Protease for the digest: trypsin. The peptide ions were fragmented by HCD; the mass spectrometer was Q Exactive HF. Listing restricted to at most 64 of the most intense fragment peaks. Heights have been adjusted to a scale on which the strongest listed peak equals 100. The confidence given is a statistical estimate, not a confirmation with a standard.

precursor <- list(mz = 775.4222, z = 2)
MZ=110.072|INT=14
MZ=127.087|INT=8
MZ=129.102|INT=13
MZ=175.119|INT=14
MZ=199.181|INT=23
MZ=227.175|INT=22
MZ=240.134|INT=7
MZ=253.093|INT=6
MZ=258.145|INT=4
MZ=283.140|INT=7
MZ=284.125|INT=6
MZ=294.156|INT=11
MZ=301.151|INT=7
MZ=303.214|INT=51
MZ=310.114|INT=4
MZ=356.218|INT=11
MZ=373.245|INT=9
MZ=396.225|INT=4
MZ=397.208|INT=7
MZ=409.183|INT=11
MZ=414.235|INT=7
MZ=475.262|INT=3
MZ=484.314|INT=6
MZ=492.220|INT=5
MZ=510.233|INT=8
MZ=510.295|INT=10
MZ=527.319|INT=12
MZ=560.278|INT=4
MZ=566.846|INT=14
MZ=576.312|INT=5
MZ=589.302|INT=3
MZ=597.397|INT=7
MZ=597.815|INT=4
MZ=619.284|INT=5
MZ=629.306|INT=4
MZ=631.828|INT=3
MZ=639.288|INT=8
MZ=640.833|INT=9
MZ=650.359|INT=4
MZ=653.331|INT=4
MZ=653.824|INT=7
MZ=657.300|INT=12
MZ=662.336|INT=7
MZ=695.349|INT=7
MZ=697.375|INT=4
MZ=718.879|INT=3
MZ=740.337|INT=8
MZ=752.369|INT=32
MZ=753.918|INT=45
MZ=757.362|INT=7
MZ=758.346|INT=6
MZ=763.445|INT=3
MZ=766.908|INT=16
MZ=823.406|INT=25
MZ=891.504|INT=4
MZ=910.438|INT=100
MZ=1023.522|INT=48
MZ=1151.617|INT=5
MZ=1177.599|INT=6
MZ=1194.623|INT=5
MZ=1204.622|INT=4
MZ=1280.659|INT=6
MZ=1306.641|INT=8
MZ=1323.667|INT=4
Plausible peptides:
  LLEK(+43.01)ISAGGYGDKR, probability 90%
Mods: carbamylation on K4
Calculated monoisotopic mass: 1548.8260 Da
Backbone bonds with an ion: 11 of 13
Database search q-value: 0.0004
Fragment annotation:
* 175.119 = y1
* 303.214 = y2
* 475.262 = y4
* 695.349 = y6
* 752.369 = y7
* 823.406 = y8
* 910.438 = y9
* 1023.522 = y10
* 1194.623 = y11
* 597.815 = y11++
* 1323.667 = y12
* 662.336 = y12++
* 718.879 = y13++
* 227.175 = b2
* 356.218 = b3
* 527.319 = b4
* 1177.599 = y11-NH3
* 589.302 = y11-NH3++
* 1306.641 = y12-NH3
* 653.331 = y12-H2O++
* 653.824 = y12-NH3++
* 510.295 = b4-NH3
* 199.181 = a2
* 766.908 = p-NH3++
* 283.140 = int EK(+43.01)-H2O
* 301.151 = int EK(+43.01)
* 396.225 = int LEK(+43.01)-H2O
* 414.235 = int LEK(+43.01)